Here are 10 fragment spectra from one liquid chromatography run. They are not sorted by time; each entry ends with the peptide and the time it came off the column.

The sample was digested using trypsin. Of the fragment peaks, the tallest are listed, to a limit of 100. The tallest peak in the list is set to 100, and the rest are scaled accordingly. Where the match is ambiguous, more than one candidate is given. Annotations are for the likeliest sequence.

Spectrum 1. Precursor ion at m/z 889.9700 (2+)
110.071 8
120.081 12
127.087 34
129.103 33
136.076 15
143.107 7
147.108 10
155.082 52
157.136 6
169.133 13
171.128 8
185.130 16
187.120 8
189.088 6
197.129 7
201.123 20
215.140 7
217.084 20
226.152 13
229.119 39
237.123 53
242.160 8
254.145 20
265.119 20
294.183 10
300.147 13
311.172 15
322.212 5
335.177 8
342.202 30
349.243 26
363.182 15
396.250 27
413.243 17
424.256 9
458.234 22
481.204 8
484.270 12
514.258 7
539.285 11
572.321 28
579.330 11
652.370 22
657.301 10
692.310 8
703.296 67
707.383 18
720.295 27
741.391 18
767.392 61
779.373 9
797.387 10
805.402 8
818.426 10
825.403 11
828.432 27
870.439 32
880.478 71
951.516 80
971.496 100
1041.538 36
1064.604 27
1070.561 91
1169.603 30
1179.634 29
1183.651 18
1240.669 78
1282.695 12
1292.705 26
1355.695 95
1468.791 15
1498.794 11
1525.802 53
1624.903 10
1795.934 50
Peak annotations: 127.087 a(2), 136.076 immonium Y, 155.082 b(2), 226.152 a(3), 311.172 b(4), 424.256 b(5), 539.285 b(6), 579.330 y(4), 707.383 y(5), 870.439 y(6), 971.496 y(7), 1070.561 y(8), 1183.651 y(9), 1240.669 y(10), 1355.695 y(11), 1468.791 y(12), 1525.802 y(13)
Call: GPVGLDGLVTYQYQLR
Certainty: highly likely, 90%
Next best: none
RT (min): 54.2

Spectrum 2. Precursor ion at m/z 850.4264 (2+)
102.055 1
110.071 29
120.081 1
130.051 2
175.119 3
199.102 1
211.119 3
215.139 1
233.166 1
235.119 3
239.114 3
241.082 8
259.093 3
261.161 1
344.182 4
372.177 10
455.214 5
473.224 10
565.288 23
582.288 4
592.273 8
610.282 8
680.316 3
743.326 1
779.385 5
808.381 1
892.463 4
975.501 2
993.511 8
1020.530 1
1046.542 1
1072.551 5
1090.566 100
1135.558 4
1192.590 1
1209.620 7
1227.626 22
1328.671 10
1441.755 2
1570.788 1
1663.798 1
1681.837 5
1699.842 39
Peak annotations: 102.055 a(1), 110.071 immonium H, 120.081 immonium F, 130.051 b(1), 175.119 y(1), 211.119 internal-TH-CO, 215.139 internal-LT, 235.119 internal-HP, 239.114 internal-TH, 241.082 b(2)-H2O, 259.093 b(2), 344.182 a(3), 372.177 b(3), 455.214 b(4)-H2O, 473.224 b(4), 565.288 y(4), 582.288 a(5), 592.273 b(5)-H2O, 610.282 b(5), 680.316 y(5), 779.385 y(6), 808.381 b(7), 892.463 y(7), 975.501 y(8)-H2O, 993.511 y(8), 1020.530 b(9), 1072.551 y(9)-H2O, 1090.566 y(9), 1135.558 b(10), 1192.590 b(11), 1209.620 y(10)-H2O, 1227.626 y(10), 1328.671 y(11), 1441.755 y(12), 1570.788 y(13), 1699.842 precursor
Call: [Acetyl]-SELTHPTIVDGWFR
Certainty: almost certain, 99%
Next best: none
RT (min): 61.5

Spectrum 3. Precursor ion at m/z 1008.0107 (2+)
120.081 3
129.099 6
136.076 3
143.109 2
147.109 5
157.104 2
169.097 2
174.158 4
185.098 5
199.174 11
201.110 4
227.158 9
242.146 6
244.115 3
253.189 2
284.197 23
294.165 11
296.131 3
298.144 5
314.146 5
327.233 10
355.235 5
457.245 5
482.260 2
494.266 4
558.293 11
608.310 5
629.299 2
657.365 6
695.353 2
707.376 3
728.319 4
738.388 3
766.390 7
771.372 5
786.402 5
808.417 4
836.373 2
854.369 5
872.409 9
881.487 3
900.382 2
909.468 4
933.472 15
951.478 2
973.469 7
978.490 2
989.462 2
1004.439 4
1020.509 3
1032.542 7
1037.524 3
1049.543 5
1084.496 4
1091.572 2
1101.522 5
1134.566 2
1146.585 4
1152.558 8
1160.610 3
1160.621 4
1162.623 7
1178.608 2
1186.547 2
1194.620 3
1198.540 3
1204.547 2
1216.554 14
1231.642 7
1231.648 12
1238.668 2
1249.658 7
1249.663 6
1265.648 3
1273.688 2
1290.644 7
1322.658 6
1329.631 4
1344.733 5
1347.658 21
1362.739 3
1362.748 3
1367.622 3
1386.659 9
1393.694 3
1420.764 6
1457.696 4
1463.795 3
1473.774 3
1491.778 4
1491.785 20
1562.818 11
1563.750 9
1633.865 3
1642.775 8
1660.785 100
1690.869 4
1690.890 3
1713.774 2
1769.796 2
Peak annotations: 120.081 immonium F, 136.076 immonium Y, 284.197 b(3), 355.235 b(4), 457.245 y(3), 558.293 y(4), 608.310 y(10)-H2O 2+, 657.365 y(5), 707.376 b(8)-H2O, 786.402 y(6), 933.472 y(7), 951.478 y(18) 2+, 1032.542 y(8), 1146.585 y(9), 1290.644 y(11), 1347.658 y(12), 1563.750 y(14), 1642.775 y(15)-H2O, 1660.785 y(15)
Call: LLGAPSEGGSNVFEVTYFK
Certainty: almost certain, 99%
Next best: none
Likely co-fragmented peptide: APEALFHPSVLSLEAAGIDQTTYNSIM[Oxidation]K, 3+, precursor 1007.18. Ions: 169.097 b(2), 482.260 b(5), 494.266 y(4), 766.390 b(7), 771.372 y(6), 973.469 y(8), 1049.543 b(10), 1101.522 y(9), 1162.623 b(11), 1216.554 y(10), 1249.658 b(12), 1329.631 y(11), 1362.748 b(13), 1386.659 y(12), 1457.696 y(13), 1491.785 b(14), 1562.818 b(15), 1633.865 b(16), 1690.890 b(17)
RT (min): 57.5

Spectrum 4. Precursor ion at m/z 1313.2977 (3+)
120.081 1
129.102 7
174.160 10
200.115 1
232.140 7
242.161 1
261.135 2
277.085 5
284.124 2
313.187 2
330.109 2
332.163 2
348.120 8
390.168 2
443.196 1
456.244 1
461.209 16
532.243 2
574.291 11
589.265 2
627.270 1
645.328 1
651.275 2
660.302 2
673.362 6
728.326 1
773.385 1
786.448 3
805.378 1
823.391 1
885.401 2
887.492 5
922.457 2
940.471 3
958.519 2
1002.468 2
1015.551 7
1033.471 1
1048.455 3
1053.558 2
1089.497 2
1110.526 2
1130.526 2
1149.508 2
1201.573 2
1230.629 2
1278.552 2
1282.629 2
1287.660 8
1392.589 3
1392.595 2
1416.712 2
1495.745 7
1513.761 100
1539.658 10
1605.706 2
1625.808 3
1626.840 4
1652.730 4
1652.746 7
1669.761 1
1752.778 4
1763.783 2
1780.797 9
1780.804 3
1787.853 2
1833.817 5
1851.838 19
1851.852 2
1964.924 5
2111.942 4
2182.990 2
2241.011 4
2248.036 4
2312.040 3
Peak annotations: 120.081 immonium F, 232.140 y(2), 277.085 internal-M[Oxidation]E, 284.124 internal-PEG, 313.187 internal-IQA, 330.109 internal-M[Oxidation]EA-H2O, 332.163 internal-AIM[Oxidation], 348.120 internal-M[Oxidation]EA, 390.168 internal-IM[Oxidation]E, 443.196 b(7) 2+, 461.209 y(5), 574.291 y(6), 651.275 b(5), 673.362 y(7), 786.448 y(8), 885.401 b(7), 887.492 y(9), 958.519 y(10), 1015.551 y(11), 1048.455 b(8), 1149.508 b(9), 1230.629 y(13), 1278.552 b(10), 1287.660 y(14), 1392.589 b(11), 1416.712 y(15), 1495.745 y(16)-H2O, 1513.761 y(16), 1539.658 b(12), 1626.840 y(17), 1652.746 b(13), 1763.783 b(14)-NH3, 1780.797 b(14), 1787.853 b(33)-NH3 2+, 1833.817 b(15)-H2O, 1851.838 b(15), 1964.924 b(16), 2111.942 b(17), 2241.011 b(18), 2248.036 b(19)-CH4SO, 2312.040 b(19)
Call: VFM[Oxidation]EQPHYTENFIQAIM[Oxidation]EAIPEGSQGATLVIGGDGR
Certainty: almost certain, 99%
Next best: none
RT (min): 81.6

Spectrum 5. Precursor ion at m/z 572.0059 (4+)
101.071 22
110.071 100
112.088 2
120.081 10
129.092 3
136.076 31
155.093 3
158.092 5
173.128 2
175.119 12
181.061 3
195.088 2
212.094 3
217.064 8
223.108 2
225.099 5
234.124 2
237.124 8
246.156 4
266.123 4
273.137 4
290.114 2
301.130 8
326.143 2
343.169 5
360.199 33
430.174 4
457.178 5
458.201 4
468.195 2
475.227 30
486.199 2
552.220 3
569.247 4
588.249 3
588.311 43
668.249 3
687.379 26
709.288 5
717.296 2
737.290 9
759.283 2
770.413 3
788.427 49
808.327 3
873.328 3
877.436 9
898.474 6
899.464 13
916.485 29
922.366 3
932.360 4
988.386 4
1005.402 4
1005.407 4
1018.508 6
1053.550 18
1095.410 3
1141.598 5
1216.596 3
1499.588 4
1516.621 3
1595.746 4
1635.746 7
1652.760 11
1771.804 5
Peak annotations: 101.071 immonium Q, 110.071 immonium H, 112.088 immonium R-NH3, 120.081 immonium F, 136.076 immonium Y, 158.092 y(1)-NH3, 175.119 y(1), 195.088 internal-HG, 225.099 internal-SH, 246.156 y(2), 266.123 internal-HQ, 273.137 internal-YH-CO, 301.130 internal-YH, 343.169 y(3)-NH3, 360.199 y(3), 430.174 internal-EYH, 457.178 b(11) 3+, 458.201 y(4)-NH3, 475.227 y(4), 569.247 b(5)-CH4SO, 588.311 y(5), 687.379 y(6), 759.283 b(7)-H2O, 770.413 y(7)-H2O, 788.427 y(7), 898.474 y(8)-H2O, 899.464 y(8)-NH3, 916.485 y(8), 1005.407 b(9)-CH4SO, 1053.550 y(9), 1595.746 y(13), 1635.746 y(14)-NH3, 1652.760 y(14), 1771.804 y(15)-H2O
Call: M[Oxidation]NFSHGSYEYHQTVLDNAR
Certainty: almost certain, 99%
Next best: none
RT (min): 11.3

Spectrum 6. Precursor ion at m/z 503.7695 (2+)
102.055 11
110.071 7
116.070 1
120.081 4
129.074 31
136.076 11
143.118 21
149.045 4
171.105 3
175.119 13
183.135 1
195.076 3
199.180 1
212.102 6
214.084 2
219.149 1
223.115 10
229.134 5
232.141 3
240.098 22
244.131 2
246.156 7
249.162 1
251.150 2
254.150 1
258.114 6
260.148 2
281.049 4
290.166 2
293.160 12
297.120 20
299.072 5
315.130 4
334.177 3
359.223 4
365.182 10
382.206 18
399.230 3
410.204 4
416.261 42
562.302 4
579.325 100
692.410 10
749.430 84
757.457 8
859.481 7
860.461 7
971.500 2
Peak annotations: 102.055 a(1), 136.076 immonium Y, 175.119 y(1), 240.098 b(2)-H2O, 246.156 y(2), 290.166 y(5) 2+, 297.120 b(3)-H2O, 315.130 b(3), 334.177 internal-GIY, 410.204 b(4)-H2O, 416.261 y(4), 562.302 y(5)-NH3, 579.325 y(5), 692.410 y(6), 749.430 y(7), 860.461 y(8)-NH3
Call: EQGIYGLAR
Certainty: almost certain, 99%
Next best: none
RT (min): 19.1

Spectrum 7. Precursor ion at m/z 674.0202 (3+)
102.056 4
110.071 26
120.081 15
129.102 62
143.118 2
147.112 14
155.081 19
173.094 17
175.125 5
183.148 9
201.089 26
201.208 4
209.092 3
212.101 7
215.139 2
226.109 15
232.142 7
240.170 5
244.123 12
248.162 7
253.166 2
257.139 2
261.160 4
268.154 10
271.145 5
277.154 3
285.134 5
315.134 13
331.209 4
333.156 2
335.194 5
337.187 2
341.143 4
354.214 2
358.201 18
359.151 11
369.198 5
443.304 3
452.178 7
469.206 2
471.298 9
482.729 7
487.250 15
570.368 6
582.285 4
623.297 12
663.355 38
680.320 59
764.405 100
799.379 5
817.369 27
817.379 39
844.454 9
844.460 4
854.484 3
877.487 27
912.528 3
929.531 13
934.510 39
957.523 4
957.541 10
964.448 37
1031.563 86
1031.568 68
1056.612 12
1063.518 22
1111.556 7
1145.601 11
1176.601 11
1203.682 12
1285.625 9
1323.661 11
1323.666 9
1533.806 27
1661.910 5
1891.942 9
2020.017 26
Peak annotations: 110.071 immonium H, 120.081 immonium F, 129.102 y(1)-H2O, 147.112 y(1), 248.162 y(2), 335.194 y(3), 341.143 b(3)-H2O, 359.151 b(3), 471.298 internal-PLFL, 482.729 y(10) 2+, 487.250 b(4), 570.368 internal-PLFLV, 623.297 y(7), 680.320 y(8), 799.379 y(9)-H2O, 817.379 y(9), 844.454 b(7), 957.541 b(8), 964.448 y(10), 1056.612 b(9), 1063.518 y(11), 1176.601 y(12), 1203.682 b(10), 1323.666 y(13), 1533.806 y(15), 1661.910 y(16), 1891.942 y(18)
Call: KDDKPLFLVFHGGSGSSTK
Certainty: almost certain, 99%
Next best: none
RT (min): 28.3

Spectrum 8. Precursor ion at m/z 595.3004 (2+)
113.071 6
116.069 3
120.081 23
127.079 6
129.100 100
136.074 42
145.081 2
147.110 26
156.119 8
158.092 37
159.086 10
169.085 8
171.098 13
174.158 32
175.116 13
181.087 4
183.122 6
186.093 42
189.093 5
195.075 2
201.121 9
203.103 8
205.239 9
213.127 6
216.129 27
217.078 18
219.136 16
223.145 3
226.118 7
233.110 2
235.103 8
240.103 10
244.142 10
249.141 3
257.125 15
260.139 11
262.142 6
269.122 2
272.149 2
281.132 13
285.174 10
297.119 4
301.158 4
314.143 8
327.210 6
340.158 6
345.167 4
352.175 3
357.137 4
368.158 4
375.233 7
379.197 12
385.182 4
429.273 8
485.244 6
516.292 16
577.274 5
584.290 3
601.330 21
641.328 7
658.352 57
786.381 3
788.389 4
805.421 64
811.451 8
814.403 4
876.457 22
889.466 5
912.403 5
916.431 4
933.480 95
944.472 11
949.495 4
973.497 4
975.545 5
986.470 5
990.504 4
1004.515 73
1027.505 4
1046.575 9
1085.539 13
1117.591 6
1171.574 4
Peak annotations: 120.081 immonium F, 158.092 a(2), 175.116 y(1), 244.142 y(2)-H2O, 257.125 b(3), 297.119 b(4)-NH3, 314.143 b(4), 368.158 b(5)-NH3, 375.233 y(3), 385.182 b(5), 601.330 y(5), 641.328 y(6)-NH3, 658.352 y(6), 788.389 y(7)-NH3, 805.421 y(7), 876.457 y(8), 933.480 y(9), 1004.515 y(10)
Call: NAAGAFGPELSR
Certainty: almost certain, 99%
Next best: none
RT (min): 20.0

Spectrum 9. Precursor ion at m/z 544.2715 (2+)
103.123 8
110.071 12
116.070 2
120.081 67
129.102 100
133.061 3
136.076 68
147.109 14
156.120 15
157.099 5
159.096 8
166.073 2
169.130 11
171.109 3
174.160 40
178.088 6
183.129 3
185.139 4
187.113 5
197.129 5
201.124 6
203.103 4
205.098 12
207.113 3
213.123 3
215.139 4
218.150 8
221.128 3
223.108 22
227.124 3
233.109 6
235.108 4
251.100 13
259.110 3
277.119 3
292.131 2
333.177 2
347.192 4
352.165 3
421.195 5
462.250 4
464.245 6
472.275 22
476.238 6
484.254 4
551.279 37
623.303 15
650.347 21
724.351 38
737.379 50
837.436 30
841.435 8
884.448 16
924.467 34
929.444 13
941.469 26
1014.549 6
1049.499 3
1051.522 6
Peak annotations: 120.081 immonium F, 129.102 y(1)-H2O, 136.076 immonium Y, 201.124 y(2)-NH3, 218.150 y(2), 223.108 a(2), 251.100 b(2), 347.192 y(3), 476.238 y(4), 623.303 y(5), 724.351 y(6), 837.436 y(7), 924.467 y(8)
Call: YSLTFEEAK
Certainty: almost certain, 99%
Next best: none
Likely co-fragmented peptide: FGFSVSSTTR, 2+, precursor 544.77. Ions: 205.098 b(2), 352.165 b(3), 464.245 y(4), 551.279 y(5), 650.347 y(6), 737.379 y(7), 884.448 y(8), 941.469 y(9)
RT (min): 26.7

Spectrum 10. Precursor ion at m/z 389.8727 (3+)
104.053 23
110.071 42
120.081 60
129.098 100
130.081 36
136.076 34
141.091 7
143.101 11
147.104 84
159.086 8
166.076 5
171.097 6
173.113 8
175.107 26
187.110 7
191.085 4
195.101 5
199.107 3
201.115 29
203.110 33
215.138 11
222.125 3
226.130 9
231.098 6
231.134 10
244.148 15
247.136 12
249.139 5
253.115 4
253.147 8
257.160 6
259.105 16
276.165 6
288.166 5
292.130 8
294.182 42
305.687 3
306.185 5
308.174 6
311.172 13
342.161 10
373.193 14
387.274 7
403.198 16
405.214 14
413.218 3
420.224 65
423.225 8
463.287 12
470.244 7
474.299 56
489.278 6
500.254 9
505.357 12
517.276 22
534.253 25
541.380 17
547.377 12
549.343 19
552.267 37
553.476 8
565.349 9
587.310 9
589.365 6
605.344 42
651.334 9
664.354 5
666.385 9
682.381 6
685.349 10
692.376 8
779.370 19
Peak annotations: 120.081 b(2)-H2O 2+, 136.076 immonium Y, 203.110 y(3)-H2O 2+, 257.160 b(2), 294.182 y(2), 373.193 b(6) 2+, 403.198 b(3)-NH3, 405.214 y(3)-H2O, 420.224 b(3), 423.225 y(3), 500.254 b(4)-NH3, 517.276 b(4), 534.253 y(4)-H2O, 552.267 y(4), 651.334 y(5)
Call: KQYPVEEFK
Certainty: almost certain, 99%
Next best: none
RT (min): 7.9